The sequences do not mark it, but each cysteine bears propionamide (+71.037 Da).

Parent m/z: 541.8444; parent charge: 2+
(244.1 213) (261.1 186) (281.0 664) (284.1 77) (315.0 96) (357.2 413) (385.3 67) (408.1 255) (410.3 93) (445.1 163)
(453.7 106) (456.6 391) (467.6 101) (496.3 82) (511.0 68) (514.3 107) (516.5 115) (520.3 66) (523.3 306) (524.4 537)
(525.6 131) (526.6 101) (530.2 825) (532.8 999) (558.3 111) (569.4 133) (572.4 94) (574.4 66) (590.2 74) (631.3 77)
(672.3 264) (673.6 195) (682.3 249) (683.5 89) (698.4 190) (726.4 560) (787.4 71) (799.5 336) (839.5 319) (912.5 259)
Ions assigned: y2 244.1, b3 284.1, y3 357.2, b4 385.3, y8²⁺ 456.6, b5-H2O 496.3, b5 514.3, p-H2O²⁺ 532.8, y5 569.4, y6 698.4, b7 726.4, y7 799.5, b8 839.5, y8 912.5
Putative peptide: GILTEIVLPK
Estimated confidence: 99%
Also possible: n/a
Molecular formula: C51H91N11O14; Error: -0.4 ppm; Intensity explained: 45%

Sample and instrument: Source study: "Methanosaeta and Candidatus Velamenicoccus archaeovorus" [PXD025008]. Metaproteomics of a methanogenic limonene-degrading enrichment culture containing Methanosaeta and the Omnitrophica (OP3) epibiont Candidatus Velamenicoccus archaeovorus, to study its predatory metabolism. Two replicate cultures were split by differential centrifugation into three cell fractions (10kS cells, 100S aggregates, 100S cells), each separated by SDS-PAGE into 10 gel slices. Sample conditions: run type: fraction series; organism: Methanosaeta and Candidatus Velamenicoccus archaeovorus (enrichment culture); material: cells; medium: methanogenic medium with limonene as carbon source; extract: 10 000 S pellet (10kS cells); fraction: gel slice 02. Protein digestion was performed with trypsin. Instrument: LTQ Orbitrap Velos; fragmentation: CID. Fragment m/z values are accurate only to about 0.5.